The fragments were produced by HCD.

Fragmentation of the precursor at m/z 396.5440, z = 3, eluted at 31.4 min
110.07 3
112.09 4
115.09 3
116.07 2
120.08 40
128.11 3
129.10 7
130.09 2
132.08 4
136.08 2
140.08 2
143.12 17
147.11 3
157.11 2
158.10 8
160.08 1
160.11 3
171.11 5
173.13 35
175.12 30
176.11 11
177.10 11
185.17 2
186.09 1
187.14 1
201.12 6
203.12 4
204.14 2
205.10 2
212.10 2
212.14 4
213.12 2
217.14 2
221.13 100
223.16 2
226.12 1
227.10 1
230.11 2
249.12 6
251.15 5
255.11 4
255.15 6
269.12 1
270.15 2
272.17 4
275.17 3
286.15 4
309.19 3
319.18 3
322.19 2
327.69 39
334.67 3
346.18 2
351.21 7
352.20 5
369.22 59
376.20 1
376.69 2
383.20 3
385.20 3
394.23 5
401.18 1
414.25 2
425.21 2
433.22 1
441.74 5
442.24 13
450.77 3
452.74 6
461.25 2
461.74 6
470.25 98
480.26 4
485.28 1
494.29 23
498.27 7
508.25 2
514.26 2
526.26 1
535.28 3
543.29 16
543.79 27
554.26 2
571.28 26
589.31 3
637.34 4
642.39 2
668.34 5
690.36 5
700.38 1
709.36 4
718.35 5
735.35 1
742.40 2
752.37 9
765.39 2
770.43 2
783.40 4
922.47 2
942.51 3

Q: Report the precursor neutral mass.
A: 1186.610 Da, the result of (m/z minus 1.00728) times 3.

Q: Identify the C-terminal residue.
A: Residue: arginine (R).

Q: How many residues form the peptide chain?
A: Number of residues: 10.

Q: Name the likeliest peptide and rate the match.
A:
  TFGLDREPPR, probability 99%

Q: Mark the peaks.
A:
112.09	imm R-NH3
120.08	imm F
143.12	internal-GL-CO
157.11	y1-H2O
171.11	internal-GL
175.12	y1
177.10	internal-FG-CO
205.10	internal-FG
221.13	a2
227.10	internal-EP
249.12	b2
255.15	y2-NH3
272.17	y2
286.15	internal-RE
319.18	y5-NH3(2+)
327.69	y5(2+)
351.21	y3-H2O
352.20	y3-NH3
369.22	y3
376.20	y6-H2O(2+)
376.69	y6-NH3(2+)
383.20	internal-REP
385.20	y6(2+)
401.18	internal-DRE
441.74	y7(2+)
442.24	internal-GLDR
461.25	y8-H2O(2+)
461.74	y8-NH3(2+)
470.25	y8(2+)
480.26	y4-H2O
498.27	y4
514.26	internal-LDRE
535.28	y9-NH3(2+)
543.79	y9(2+)
637.34	y5-NH3
690.36	b6
752.37	y6-NH3
922.47	y8-NH3

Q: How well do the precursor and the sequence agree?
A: Expected m/z 396.5438; deviation +0.6 ppm.

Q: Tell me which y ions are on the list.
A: y1, y2, y3, y4, y5, y6, y7, y8 and y9.

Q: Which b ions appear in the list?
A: b2 and b6.